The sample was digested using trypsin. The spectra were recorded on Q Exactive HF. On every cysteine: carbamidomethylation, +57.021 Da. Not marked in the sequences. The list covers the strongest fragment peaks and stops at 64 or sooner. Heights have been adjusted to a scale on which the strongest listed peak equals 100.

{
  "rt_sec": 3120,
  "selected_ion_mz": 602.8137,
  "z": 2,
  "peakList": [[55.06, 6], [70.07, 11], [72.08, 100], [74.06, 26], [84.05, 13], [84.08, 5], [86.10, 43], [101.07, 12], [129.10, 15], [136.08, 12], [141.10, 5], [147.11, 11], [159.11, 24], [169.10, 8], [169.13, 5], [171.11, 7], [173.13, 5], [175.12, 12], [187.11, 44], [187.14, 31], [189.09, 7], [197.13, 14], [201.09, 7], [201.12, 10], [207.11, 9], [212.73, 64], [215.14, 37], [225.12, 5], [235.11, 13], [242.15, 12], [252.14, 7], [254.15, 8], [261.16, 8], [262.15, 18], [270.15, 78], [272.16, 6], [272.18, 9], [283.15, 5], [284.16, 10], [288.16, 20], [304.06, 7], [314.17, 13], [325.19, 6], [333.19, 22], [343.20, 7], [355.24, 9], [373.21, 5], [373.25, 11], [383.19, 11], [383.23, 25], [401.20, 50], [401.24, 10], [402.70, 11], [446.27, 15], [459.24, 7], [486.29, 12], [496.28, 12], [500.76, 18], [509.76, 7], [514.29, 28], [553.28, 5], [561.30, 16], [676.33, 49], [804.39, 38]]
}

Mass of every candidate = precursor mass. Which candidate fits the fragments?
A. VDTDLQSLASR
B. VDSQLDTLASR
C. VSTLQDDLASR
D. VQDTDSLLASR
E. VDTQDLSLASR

C fits best. Matched ions (b and y): 5 for A, 5 for B, 14 for C, 5 for D and 5 for E.

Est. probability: 99%
Labelled peaks: 72.08 [imm. V] | 270.15 [b3-H2O+] | 676.33 [y6+] | 187.11 [b2+] | 86.10 [imm. L/I] | 804.39 [y7+] | 215.14 [internal-TL] | 187.14 [internal-TL-CO] | 74.06 [imm. T] | 383.23 [b4-H2O+] | 159.11 [a2+] | 333.19 [y3+] | 288.16 [b3+] | 500.76 [y9-H2O++] | 262.15 [y2+] | 561.30 [y5+] | 446.27 [y4+] | 197.13 [internal-TL-H2O] | 84.05 [imm. Q-NH3] | 175.12 [y1+] | 242.15 [internal-LQ] | 101.07 [imm. Q] | 373.25 [a4+] | 402.70 [y7++] | 401.24 [b4+] | 254.15 [internal-LAS-H2O] | 169.10 [b2-H2O+] | 509.76 [y9++] | 459.24 [y8++] | 189.09 [internal-ST] | 343.20 [internal-TLQ] | 325.19 [internal-TLQ-H2O] | 272.16 [internal-LAS] | 553.28 [y10++]